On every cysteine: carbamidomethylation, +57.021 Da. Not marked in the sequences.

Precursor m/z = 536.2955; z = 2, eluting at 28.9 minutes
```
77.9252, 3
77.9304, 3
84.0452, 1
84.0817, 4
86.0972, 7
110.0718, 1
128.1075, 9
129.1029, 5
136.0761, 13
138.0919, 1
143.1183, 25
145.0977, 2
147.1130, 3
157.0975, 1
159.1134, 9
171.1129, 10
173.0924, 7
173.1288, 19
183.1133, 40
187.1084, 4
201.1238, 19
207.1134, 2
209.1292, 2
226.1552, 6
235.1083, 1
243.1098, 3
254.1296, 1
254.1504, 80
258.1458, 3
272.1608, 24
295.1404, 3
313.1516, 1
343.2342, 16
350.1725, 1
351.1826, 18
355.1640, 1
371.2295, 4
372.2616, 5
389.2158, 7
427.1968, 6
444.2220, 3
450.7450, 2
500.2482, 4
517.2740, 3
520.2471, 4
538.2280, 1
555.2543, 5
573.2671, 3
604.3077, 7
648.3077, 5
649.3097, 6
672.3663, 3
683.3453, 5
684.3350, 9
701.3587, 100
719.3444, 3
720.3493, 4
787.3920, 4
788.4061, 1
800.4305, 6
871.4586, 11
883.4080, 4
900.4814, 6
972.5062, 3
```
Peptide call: VTAVPSQNQK - confident
PTMs: none | Formula: C45H78N14O16 | Theoretical neutral mass: 1070.5720 Da | Share of listed intensity explained: 79% | Bonds covered: 8 of 9 | Protein: Transmembrane protein 214 (Tmem214, Q8BM55) | Organism: Mus musculus | Observed mass: 1070.576 Da
Fragment ions:
```
77.9252, 3 ?
77.9304, 3 ?
84.0452, 1 Imm-Q-NH3
84.0817, 4 Imm-K-NH3
86.0972, 7 ?
110.0718, 1 ?
128.1075, 9 ?
129.1029, 5 y(1)-H2O
136.0761, 13 ?
138.0919, 1 ?
143.1183, 25 int. AV-CO
145.0977, 2 int. TA-CO
147.1130, 3 y(1)
157.0975, 1 ?
159.1134, 9 ?
171.1129, 10 int. AV
173.0924, 7 int. TA
173.1288, 19 a(2)
183.1133, 40 b(2)-H2O
187.1084, 4 ?
201.1238, 19 b(2)
207.1134, 2 ?
209.1292, 2 ?
226.1552, 6 ?
235.1083, 1 ?
243.1098, 3 int. QN
254.1296, 1 ?
254.1504, 80 b(3)-H2O
258.1458, 3 y(2)-NH3
272.1608, 24 b(3)
295.1404, 3 int. PSQ-H2O
313.1516, 1 int. PSQ
343.2342, 16 a(4)
350.1725, 1 ?
351.1826, 18 y(6) 2+
355.1640, 1 ?
371.2295, 4 b(4)
372.2616, 5 ?
389.2158, 7 y(3)
427.1968, 6 int. PSQN
444.2220, 3 ?
450.7450, 2 ?
500.2482, 4 y(4)-NH3
517.2740, 3 y(4)
520.2471, 4 ?
538.2280, 1 ?
555.2543, 5 int. PSQNQ
573.2671, 3 ?
604.3077, 7 y(5)
648.3077, 5 ?
649.3097, 6 ?
672.3663, 3 ?
683.3453, 5 y(6)-H2O
684.3350, 9 y(6)-NH3
701.3587, 100 y(6)
719.3444, 3 ?
720.3493, 4 ?
787.3920, 4 ?
788.4061, 1 ?
800.4305, 6 y(7)
871.4586, 11 y(8)
883.4080, 4 ?
900.4814, 6 ?
972.5062, 3 y(9)
```

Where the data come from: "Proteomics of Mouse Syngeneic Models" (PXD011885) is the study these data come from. This sample is of Mus musculus origin. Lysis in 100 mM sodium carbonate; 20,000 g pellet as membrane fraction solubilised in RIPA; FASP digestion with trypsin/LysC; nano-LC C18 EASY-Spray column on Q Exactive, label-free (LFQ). Recorded for this sample: strain: RENCA; tumor type: renal cancer; extract: membrane-enriched fraction. Digestion enzyme: trypsin. Spectra from Q Exactive, fragmentation method HCD.